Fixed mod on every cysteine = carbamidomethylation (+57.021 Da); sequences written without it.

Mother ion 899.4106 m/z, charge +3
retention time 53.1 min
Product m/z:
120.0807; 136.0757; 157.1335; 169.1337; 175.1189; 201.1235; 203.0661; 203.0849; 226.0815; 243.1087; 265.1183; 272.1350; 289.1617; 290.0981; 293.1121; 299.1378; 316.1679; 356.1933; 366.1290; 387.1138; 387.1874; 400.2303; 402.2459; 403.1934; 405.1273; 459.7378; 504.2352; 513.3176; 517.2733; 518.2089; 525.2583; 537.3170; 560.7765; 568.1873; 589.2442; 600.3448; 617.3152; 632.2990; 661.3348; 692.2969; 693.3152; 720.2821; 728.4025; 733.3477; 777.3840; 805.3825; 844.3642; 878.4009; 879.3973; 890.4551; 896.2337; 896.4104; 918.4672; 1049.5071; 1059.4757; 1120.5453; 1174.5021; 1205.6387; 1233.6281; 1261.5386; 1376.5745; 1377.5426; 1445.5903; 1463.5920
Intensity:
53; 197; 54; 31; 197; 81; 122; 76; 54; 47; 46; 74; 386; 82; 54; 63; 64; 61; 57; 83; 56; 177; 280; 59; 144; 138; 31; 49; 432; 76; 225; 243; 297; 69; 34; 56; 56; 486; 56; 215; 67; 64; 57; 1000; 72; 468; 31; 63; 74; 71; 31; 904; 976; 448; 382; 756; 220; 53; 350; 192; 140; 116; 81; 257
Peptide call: REYNELLMAISDSDYYTDDINR
Est. probability: 99%
Competing matches: n/a
Molecular formula: C115H174N30O43S
Calculated monoisotopic mass: 2695.2072 Da
Mass error: +1.0 ppm
Bonds covered: 16 of 21
Source protein: Exostosin-2 (EXT2, Q93063)
Residues: 128-149
Observed mass: 2695.210 Da
Fragment assignments: {"733.3477": "y6", "918.4672": "b7", "896.4104": "y7", "1120.5453": "b9", "632.2990": "y5", "805.3825": "b6", "1049.5071": "b8", "517.2733": "y4", "289.1617": "y2", "1059.4757": "y8", "1233.6281": "b10", "560.7765": "b9^2", "402.2459": "y3", "1463.5920": "y12", "525.2583": "b8^2", "1174.5021": "y9", "692.2969": "b5", "175.1189": "y1", "136.0757": "imm. Y", "1261.5386": "y10", "405.1273": "internal SDSD", "459.7378": "b7^2", "203.0661": "internal SD", "290.0981": "internal SDS", "1445.5903": "y12-H2O", "201.1235": "internal IS", "203.0849": "internal MA", "272.1350": "y2-NH3", "777.3840": "a6", "316.1679": "internal LMA", "878.4009": "y7-H2O", "403.1934": "b6^2", "366.1290": "internal SDY", "617.3152": "b10^2", "387.1874": "internal AISD", "293.1121": "internal EY", "1205.6387": "a10", "265.1183": "internal YT"}

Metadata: The sample was prepared from Homo sapiens. Ions fragmented via HCD.